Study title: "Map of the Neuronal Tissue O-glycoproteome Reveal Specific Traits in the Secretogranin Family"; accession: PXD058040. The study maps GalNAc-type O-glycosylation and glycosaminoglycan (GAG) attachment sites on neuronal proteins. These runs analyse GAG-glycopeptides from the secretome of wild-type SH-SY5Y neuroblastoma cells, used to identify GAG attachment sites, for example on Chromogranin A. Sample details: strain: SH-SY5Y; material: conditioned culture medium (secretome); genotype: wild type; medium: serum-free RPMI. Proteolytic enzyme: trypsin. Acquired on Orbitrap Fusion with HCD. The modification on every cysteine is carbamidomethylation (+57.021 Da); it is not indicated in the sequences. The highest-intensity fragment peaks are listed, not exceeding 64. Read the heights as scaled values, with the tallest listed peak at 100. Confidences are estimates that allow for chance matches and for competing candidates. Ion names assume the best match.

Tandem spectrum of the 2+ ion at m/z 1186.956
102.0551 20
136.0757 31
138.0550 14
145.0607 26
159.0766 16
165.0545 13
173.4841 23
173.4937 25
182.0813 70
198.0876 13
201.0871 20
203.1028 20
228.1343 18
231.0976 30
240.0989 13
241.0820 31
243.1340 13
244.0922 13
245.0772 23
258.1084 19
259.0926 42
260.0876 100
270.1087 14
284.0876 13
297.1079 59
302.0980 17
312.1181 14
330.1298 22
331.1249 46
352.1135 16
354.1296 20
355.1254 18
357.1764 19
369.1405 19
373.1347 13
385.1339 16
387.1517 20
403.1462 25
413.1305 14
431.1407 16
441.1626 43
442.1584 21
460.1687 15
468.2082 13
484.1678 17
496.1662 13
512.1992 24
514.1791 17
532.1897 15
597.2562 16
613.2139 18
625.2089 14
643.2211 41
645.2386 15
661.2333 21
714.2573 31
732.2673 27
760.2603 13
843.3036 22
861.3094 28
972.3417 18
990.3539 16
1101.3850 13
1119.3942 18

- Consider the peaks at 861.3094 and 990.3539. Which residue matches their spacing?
  Spacing 129.0445 -> glutamate (E), residue mass 129.0426.

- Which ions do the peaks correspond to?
  imm(E)	102.0551
imm(Y)	136.0757
int(SG)	145.0607
int(AS)	159.0766
y1	182.0813
int(EA)	201.0871
a2	203.1028
int(NL)	228.1343
b2	231.0976
int(EQ-H2O)	240.0989
int(EE-H2O)	241.0820
int(LE)	243.1340
int(EN)	244.0922
int(DE)	245.0772
int(EQ)	258.1084
int(EE)	259.0926
int(SGD)	260.0876
b3-H2O	270.1087
int(EGD-H2O)	284.0876
y2	297.1079
int(EGD)	302.0980
int(EEA-H2O)	312.1181
int(EEA)	330.1298
int(ASGD)	331.1249
y3	354.1296
int(EEN-H2O)	355.1254
int(ENL)	357.1764
int(EEQ-H2O)	369.1405
int(EEN)	373.1347
b4-H2O	385.1339
int(EEQ)	387.1517
b4	403.1462
int(EGDE)	431.1407
y4	441.1626
y5	512.1992
b5-H2O	514.1791
b5	532.1897
b6-H2O	643.2211
b6	661.2333
b7-H2O	714.2573
b7	732.2673
b8-H2O	843.3036
b8	861.3094
b9-H2O	972.3417
b9	990.3539
b10-H2O	1101.3850
b10	1119.3942

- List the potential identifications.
  TEGDEEAEEEQEENLEASGDY (almost certain, 99%)

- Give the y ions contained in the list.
  y1, y2, y3, y4 and y5.

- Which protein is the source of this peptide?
  X-ray repair cross-complementing protein 6 (XRCC6, P12956), residues 10 to 30.